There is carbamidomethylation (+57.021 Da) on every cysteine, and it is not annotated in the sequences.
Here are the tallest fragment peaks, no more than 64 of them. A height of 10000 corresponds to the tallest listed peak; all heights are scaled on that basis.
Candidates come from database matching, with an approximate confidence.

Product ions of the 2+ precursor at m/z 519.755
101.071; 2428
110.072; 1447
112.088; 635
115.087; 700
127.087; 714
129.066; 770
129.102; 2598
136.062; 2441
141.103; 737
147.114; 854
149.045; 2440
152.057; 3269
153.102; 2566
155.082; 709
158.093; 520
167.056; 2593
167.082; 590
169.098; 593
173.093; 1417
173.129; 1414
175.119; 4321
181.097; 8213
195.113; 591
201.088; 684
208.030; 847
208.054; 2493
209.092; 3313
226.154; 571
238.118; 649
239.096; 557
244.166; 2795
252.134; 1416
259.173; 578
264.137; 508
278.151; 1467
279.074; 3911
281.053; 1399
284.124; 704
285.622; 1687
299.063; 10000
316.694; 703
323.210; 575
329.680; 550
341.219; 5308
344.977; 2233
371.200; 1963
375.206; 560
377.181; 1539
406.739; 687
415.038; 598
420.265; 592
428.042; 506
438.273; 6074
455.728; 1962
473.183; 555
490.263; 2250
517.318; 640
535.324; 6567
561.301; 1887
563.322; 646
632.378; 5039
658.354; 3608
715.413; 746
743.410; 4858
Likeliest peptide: GAPT[Phospho]PPPPPK, 99%
Modifications: phosphorylation on T4 | Chemical formula: C45H72N11O15P | Theoretical neutral mass: 1037.4947 Da | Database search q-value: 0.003 | From protein: Protein transport protein sec31 (sec31, Q873A1) | Residues: 978-987 | Precursor neutral mass: 1037.495 Da | Order not fixed by the main ion series: G1-A2, P3-T4
Ion assignments: 101.071 = a2 | 129.066 = b2 | 129.102 = y1-H2O | 147.114 = y1 | 226.154 = y2-H2O | 244.166 = y2 | 316.694 = y6++ | 323.210 = y3-H2O | 341.219 = y3 | 406.739 = y8-H3PO4++ | 438.273 = y4 | 455.728 = y8++ | 473.183 = internal PT[Phospho]PP | 535.324 = y5 | 632.378 = y6 | 715.413 = y7-H3PO4

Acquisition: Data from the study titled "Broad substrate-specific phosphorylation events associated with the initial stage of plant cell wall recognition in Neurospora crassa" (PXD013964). The sample was taken from Neurospora crassa. Cleaved with trypsin. The data come from Q Exactive.